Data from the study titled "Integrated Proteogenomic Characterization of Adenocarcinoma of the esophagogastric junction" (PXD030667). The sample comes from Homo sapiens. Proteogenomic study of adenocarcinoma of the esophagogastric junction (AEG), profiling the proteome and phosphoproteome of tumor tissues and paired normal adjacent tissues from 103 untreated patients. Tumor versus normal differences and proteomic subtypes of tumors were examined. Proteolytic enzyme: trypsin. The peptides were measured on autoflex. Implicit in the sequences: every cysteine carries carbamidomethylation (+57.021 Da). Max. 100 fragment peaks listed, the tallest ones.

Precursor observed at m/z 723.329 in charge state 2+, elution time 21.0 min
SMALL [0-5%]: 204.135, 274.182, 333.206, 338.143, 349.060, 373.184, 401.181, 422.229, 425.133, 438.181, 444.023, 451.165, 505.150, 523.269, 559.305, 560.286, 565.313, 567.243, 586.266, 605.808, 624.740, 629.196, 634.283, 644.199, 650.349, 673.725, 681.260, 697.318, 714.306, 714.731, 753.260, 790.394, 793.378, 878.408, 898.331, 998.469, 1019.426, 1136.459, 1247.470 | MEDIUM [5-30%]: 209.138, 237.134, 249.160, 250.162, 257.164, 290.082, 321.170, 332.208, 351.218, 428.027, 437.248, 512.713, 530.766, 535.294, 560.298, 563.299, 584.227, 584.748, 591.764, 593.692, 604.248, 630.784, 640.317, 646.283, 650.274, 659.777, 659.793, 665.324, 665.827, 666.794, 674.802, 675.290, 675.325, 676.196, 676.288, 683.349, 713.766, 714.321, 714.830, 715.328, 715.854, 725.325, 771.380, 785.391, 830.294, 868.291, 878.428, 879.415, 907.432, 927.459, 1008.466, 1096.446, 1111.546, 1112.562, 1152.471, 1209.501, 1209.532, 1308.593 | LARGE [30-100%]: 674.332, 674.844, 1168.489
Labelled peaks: y6 (785.391), y9 (1096.446), y10 (1209.532), y11 (1308.593), b2 (237.134), b4 (437.248), b9^2+ (512.713), b11^2+ (650.274), y9-H3PO4 (998.469), y10-H3PO4 (1111.546), y11-H3PO4^2+ (605.808), y11-NH3^2+ (646.283), b3-H2O (332.208), a2 (209.138), precursor-H2O^2+ (714.321), precursor-H2O^2+ isotope (714.830), precursor-H2O^2+ 2nd isotope (715.328)
Suggested sequence: HVLSGS[+79.9663]PEHFQK, 95%
PTMs: phosphorylation on S6
Formula: C61H93N18O21P
Monoisotopic mass: 1444.6500 Da
Backbone bonds with an ion: 7 of 11
Protein match: Coiled-coil domain-containing protein 85A (CCDC85A, Q96PX6)
Location: 308-319